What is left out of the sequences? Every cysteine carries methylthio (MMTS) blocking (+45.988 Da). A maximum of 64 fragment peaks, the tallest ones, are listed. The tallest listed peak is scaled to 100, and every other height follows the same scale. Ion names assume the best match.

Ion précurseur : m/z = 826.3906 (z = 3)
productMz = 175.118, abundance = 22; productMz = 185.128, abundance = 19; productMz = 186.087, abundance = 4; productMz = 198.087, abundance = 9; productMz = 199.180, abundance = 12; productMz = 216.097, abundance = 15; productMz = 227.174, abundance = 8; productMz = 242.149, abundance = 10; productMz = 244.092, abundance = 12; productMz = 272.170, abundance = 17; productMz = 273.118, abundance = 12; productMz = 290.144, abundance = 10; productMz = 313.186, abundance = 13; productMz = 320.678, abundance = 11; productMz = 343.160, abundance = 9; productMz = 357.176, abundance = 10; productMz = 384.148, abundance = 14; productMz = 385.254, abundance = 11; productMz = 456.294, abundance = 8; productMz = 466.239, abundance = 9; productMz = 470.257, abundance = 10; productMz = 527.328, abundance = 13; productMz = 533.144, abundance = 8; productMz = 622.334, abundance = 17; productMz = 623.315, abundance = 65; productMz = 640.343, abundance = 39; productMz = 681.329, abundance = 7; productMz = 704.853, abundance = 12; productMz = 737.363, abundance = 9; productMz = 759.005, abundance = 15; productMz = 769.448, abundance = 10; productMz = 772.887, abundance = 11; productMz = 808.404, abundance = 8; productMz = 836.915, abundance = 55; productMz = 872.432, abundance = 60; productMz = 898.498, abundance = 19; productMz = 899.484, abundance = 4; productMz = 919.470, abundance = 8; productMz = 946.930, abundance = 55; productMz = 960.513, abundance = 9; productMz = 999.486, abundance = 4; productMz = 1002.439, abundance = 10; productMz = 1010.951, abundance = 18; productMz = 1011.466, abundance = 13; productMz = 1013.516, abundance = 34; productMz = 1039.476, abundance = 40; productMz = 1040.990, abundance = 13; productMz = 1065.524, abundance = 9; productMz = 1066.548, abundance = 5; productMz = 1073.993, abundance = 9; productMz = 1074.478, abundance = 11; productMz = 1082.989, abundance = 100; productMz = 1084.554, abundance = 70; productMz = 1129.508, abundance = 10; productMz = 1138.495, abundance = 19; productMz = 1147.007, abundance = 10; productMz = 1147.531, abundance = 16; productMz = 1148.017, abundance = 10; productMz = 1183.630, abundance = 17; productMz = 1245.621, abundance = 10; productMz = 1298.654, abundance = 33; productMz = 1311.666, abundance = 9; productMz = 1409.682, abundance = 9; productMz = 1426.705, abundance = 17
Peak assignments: y20^2+ at 1082.99; y10^2+ at 623.32; y16^2+ at 872.43; y17^2+ at 946.93; y15^2+ at 836.92; y19^2+ at 1039.48; y5 at 640.34; y1 at 175.12; b2 at 185.13; y21-NH3^2+ at 1138.50; y18^2+ at 1010.95; y5-H2O at 622.33; QS internal at 216.10; b3 at 313.19; y2-NH3 at 273.12; y13^2+ at 772.89; y20-NH3^2+ at 1074.48; y5^2+ at 320.68; y18-NH3^2+ at 1002.44; y10 at 1245.62; y9-NH3 at 1129.51; LQ internal at 242.15; y2 at 290.14; y21^2+ at 1147.01; PPRD internal at 466.24; QS-H2O internal at 198.09; y12^2+ at 737.36; y20-H2O^2+ at 1073.99; y14^2+ at 808.40; y8 at 999.49; GQ internal at 186.09
Proposed peptides:
1) ALQSGQCAGAALDVFTEEPPRDR, 99%
Calculated mass: 2476.1475 Da
Error: +1.0 ppm

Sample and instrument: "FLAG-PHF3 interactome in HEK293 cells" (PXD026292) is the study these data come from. The origin of the sample is Homo sapiens. Recorded for this sample: strain: HEK293T; material: cells (anti-FLAG immunoprecipitate); time: 48 h after transfection; extract: glycine eluate, trypsin digest. Digestion protease: trypsin. Note that the data were acquired on Q Exactive with HCD fragmentation.